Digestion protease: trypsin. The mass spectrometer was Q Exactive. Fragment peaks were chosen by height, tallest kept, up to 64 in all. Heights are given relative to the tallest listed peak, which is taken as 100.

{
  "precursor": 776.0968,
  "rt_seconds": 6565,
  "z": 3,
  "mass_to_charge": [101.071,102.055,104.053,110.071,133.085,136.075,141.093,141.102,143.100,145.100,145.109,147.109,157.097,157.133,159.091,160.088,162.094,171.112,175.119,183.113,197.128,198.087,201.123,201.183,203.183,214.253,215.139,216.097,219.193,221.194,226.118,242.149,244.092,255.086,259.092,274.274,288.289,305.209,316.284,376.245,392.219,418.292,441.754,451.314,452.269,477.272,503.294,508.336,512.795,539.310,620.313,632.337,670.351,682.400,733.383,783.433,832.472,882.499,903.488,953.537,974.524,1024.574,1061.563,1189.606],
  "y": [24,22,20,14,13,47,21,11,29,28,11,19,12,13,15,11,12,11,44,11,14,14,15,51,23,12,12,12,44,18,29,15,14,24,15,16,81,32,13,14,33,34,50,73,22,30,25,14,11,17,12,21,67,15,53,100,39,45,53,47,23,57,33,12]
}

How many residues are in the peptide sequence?
Peptide length = 19 residues.

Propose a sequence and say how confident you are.
(+304.21)-FSMLVAAIQSAGLTETLNR - very high

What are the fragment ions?
- y(1) +R, 175.12
- y(4) +TLN, 503.29
- y(5) +E, 632.34
- y(6) +T, 733.38
- y(8) +GL, 903.49
- y(9) +A, 974.52
- y(10) +S, 1061.56
- y(11) +Q, 1189.61
- b(2) +(+304.21)-FS, 539.31
- b(3) +M, 670.35
- b(4) +L, 783.43
- b(5) +V, 882.50
- b(6) +A, 953.54
- b(7) +A, 1024.57
- internal SAG-H2O, 198.09
- internal SAG, 216.10
- internal VAA, 242.15
- imm. Q, 101.07
- imm. E, 102.06
- imm. M, 104.05
- whole tag, 305.21